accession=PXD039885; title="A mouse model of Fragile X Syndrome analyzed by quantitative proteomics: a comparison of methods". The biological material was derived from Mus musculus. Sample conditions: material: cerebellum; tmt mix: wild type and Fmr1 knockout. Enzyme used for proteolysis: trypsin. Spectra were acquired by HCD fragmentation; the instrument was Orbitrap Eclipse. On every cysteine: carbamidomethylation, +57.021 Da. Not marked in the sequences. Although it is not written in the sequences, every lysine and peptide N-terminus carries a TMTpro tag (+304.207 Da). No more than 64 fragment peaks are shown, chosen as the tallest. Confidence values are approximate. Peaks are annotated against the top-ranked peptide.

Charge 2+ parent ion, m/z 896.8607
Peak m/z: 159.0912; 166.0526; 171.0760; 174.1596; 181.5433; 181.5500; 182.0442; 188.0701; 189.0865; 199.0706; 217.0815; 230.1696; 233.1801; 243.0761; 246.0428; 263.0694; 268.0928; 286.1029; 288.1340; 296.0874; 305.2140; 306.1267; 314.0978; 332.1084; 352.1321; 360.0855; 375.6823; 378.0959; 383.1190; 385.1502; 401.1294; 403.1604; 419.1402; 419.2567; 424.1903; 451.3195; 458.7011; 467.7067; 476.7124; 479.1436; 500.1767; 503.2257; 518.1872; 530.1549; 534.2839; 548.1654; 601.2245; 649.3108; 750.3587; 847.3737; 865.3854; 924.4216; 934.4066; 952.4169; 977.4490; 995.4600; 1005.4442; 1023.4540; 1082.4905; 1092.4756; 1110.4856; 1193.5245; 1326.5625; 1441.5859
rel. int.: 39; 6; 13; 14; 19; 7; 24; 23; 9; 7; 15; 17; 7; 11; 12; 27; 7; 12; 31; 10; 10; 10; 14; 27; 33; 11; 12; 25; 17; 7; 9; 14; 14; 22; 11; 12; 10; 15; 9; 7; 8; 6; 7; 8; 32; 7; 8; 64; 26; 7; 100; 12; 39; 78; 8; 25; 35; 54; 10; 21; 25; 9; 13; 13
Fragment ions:
y2 +M(+15.99)W: 352.1321
b1 +N: 419.2567
b2 +D: 534.2839
b3 +D: 649.3108
b4 +T: 750.3587
b5 +D: 865.3854
b6 +S: 952.4169
b7 +A: 1023.4540
b8 +S: 1110.4856
b10 +TD: 1326.5625
b11 +D: 1441.5859
y2-CH4SO: 288.1340
y3-CH4SO: 403.1604
y4-CH4SO: 518.1872
b5-H2O: 847.3737
b6-H2O: 934.4066
b7-H2O: 1005.4442
b8-H2O: 1092.4756
b9-H2O: 1193.5245
a6: 924.4216
a7: 995.4600
a8: 1082.4905
internal ST-H2O: 171.0760
internal ST: 189.0865
internal DT-H2O: 199.0706
internal DT: 217.0815
internal DM(+15.99): 263.0694
internal DDT-H2O: 314.0978
internal DDT: 332.1084
internal DDM(+15.99): 378.0959
internal DTDS: 419.1402
internal TDDM(+15.99): 479.1436
immonium W: 159.0912
intact tag: 305.2140
ID: NDDTDSASTDDM(+15.99)W
Match probability: 99%
Molecular formula: C65[13C]7H106N16[15N]2O33S; Theoretical neutral mass: 1791.7066 Da; Explained intensity: 72%; Bond coverage: 10 of 12; Protein match: Protein phosphatase 1A (Ppm1a, P49443); Protein's organism: Mus musculus; Residues the ladder does not order: T9-D10, M12-W13